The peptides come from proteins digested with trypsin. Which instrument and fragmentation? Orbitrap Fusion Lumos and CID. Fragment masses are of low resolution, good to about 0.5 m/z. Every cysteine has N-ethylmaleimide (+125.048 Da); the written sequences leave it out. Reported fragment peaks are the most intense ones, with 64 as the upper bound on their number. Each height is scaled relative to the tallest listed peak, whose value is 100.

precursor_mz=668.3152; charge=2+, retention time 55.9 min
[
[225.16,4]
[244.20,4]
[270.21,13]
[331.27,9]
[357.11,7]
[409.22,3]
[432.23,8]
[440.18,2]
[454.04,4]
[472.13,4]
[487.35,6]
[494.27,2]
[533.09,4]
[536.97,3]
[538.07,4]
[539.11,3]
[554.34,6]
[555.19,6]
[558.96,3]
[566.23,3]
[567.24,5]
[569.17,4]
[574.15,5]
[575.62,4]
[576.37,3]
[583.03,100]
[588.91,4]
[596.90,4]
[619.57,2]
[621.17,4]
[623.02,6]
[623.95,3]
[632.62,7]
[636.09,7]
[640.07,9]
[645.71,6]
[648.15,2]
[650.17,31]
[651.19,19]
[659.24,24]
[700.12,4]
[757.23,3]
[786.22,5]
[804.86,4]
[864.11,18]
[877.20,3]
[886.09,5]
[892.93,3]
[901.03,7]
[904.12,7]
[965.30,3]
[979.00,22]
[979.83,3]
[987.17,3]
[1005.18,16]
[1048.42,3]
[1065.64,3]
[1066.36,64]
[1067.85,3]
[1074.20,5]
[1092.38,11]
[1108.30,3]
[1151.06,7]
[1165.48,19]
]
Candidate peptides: {"GIVSDCGFTSPK": "99%"}
Modifications: only the fixed ones | Chemical formula: C58H90N14O20S | Intensity explained: 56% | Bonds covered: 10 of 11 | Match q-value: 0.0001 | Observed mass: 1334.616 Da | Residues the ladder does not order: P11-K12
Peak labels: y2 (244.20); b3 (270.21); y3 (331.27); b4 (357.11); y4 (432.23); b5-H2O (454.04); b5 (472.13); y10(2+) (583.03); y11(2+) (640.07); p-H2O(2+) (659.24); b6 (700.12); b7 (757.23); y7 (864.11); b9 (1005.18); y9-H2O (1048.42); y9 (1066.36); b10 (1092.38); y10 (1165.48)